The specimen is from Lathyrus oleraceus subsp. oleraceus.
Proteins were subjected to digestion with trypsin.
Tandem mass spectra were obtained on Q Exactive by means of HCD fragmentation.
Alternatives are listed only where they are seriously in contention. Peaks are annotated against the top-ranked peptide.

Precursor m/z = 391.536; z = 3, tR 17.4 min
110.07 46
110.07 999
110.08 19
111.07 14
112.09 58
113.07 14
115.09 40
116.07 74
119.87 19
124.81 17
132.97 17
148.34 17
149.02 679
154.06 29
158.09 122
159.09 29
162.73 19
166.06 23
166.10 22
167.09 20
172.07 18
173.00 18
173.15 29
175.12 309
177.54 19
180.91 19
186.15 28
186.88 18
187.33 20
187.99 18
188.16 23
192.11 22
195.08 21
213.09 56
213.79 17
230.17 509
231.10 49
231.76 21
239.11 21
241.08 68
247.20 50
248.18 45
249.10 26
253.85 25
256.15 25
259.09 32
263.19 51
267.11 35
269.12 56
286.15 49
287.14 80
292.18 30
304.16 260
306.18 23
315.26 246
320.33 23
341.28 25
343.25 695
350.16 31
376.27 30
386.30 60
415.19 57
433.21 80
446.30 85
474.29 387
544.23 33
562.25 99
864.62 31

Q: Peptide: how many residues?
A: A total of 7 residues.

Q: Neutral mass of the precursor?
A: 1171.586 Da; that is (m/z − 1.00728) times 3.

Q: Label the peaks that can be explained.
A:
110.07 → imm H
112.09 → imm R-NH3
158.09 → y1-NH3
175.12 → y1
230.17 → tag ion
231.10 → internal-EE-CO
239.11 → internal-HE-CO
241.08 → internal-EE-H2O
249.10 → internal-HE-H2O
259.09 → internal-EE
267.11 → internal-HE
286.15 → y2-H2O
287.14 → y2-NH3
304.16 → y2
306.18 → b3^2+
315.26 → a1
343.25 → b1
350.16 → y5^2+
415.19 → y3-H2O
433.21 → y3
446.30 → a2
474.29 → b2
544.23 → y4-H2O
562.25 → y4

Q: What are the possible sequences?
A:
* [TMT6plex]-LMHEEER (99%)

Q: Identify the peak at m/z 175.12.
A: It is y1 at m/z 175.12: the last residue (R), charge 1+.

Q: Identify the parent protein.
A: Eukaryotic translation initiation factor 3 subunit B (KIW84_051174, A0A9D4WLU4, Pisum sativum), residues 670 to 676.

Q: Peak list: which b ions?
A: b1, b2 and b3.

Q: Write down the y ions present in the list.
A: y1, y2, y3, y4 and y5.